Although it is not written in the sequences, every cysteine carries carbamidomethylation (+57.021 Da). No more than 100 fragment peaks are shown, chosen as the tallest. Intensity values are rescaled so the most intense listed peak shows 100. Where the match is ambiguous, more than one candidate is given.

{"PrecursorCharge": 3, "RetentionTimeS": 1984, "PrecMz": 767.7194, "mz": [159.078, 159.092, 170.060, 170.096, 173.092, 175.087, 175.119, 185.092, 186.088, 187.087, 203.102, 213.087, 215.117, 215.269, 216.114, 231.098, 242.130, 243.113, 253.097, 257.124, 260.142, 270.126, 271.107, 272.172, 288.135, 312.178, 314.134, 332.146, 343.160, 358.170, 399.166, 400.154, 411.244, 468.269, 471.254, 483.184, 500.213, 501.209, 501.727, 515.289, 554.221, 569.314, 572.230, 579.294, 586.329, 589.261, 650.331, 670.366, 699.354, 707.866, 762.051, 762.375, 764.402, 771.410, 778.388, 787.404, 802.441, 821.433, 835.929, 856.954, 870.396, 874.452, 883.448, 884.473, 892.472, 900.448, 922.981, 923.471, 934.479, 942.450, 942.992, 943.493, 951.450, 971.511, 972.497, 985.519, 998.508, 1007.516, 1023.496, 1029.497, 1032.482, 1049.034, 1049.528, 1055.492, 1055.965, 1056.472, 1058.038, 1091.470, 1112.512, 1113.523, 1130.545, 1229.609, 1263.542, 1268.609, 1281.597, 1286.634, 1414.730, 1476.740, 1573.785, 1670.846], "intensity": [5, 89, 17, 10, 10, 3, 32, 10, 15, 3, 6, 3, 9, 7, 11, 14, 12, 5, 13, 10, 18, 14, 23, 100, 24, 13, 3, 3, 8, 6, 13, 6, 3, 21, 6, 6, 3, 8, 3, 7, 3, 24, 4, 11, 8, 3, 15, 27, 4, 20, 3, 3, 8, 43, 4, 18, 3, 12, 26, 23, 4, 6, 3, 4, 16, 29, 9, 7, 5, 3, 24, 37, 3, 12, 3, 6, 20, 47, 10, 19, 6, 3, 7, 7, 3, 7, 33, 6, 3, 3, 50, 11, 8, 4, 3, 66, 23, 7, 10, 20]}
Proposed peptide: WTETAANIKGVTEETTTGVHR (near certain, 99%)
Formula: C98H157N29O35; Calculated monoisotopic mass: 2300.1397 Da; Matched intensity: 62%; Bond coverage: 20 of 20; From protein: Adenosylhomocysteinase (ahcY, Q0RAY6); Taxon: Frankia alni; Residues whose order the peaks leave open: none
Annotation: {"159.078": "internal-TG", "159.092": "Imm-W", "173.092": "internal-TA", "175.119": "y(1)", "185.092": "internal-TT-H2O", "186.088": "internal-AN", "203.102": "internal-TT", "213.087": "internal-TE-H2O", "231.098": "internal-TE", "257.124": "internal-AAN", "260.142": "a(2)", "270.126": "b(2)-H2O", "288.135": "b(2)", "312.178": "y(2)", "314.134": "internal-TET-H2O", "332.146": "internal-TET", "358.170": "internal-TAAN", "399.166": "b(3)-H2O", "411.244": "y(3)", "468.269": "y(4)", "500.213": "b(4)-H2O", "569.314": "y(5)", "589.261": "b(5)", "670.366": "y(6)", "699.354": "y(13)-NH3^2", "707.866": "y(13)^2", "762.051": "prec-NH3^3", "764.402": "y(14)^2", "771.410": "y(7)", "821.433": "y(15)^2", "856.954": "y(16)^2", "870.396": "b(8)-NH3", "892.472": "y(17)^2", "900.448": "y(8)", "934.479": "y(18)-NH3^2", "942.992": "y(18)^2", "943.493": "y(18)^2 iso1", "1007.516": "y(19)^2", "1029.497": "y(9)", "1049.034": "y(20)-H2O^2", "1049.528": "y(20)-NH3^2", "1058.038": "y(20)^2", "1113.523": "y(10)-NH3", "1130.545": "y(10)", "1229.609": "y(11)", "1286.634": "y(12)", "1414.730": "y(13)"}

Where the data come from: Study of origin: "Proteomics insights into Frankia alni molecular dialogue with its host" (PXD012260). Biological source: Frankia alni ACN14a. For digestion, trypsin was used. Instrument for these spectra: Q Exactive.